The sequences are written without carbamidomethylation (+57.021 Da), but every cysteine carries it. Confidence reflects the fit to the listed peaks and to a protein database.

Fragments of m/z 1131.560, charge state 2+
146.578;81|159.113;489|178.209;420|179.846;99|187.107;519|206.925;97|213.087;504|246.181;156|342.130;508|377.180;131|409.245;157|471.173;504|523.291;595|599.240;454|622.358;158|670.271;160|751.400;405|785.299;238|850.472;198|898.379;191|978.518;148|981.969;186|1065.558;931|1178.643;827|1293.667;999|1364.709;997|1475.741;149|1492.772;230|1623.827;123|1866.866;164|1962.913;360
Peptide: SVLPDEEQADLSQVEVNYVK
Match confidence: confident, 99%
Monoisotopic mass: 2261.1063 Da | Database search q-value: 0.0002 | Precursor neutral mass: 2261.105 Da | Stretches of unproven order: S1-V2, P4-E7, V19-K20
Peak labels: 159.11 a2 | 187.11 b2 | 213.09 int PD | 246.18 y2 | 342.13 int PDE | 377.18 int VNY | 409.25 y3 | 471.17 int PDEE | 523.29 y4 | 622.36 y5 | 670.27 int PDEEQA | 751.40 y6 | 850.47 y7 | 978.52 y8 | 981.97 y17 2+ | 1065.56 y9 | 1178.64 y10 | 1293.67 y11 | 1364.71 y12 | 1475.74 y13-NH3 | 1492.77 y13 | 1962.91 y17

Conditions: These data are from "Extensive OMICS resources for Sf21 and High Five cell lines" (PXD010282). The study's record names Spodoptera frugiperda and Trichoplusia ni. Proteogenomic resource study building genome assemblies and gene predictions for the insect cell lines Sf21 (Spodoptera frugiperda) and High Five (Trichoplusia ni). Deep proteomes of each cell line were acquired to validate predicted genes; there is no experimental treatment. Sample details: strain: High Five; material: cells; extract: tryptic peptides, high pH reversed-phase prefractionated; method: MaxQuant Andromeda peak list, HCD FTMS. Protein cleavage by trypsin. The peak lists were processed by MaxQuant, which moves fragments of known charge to their 1+ m/z.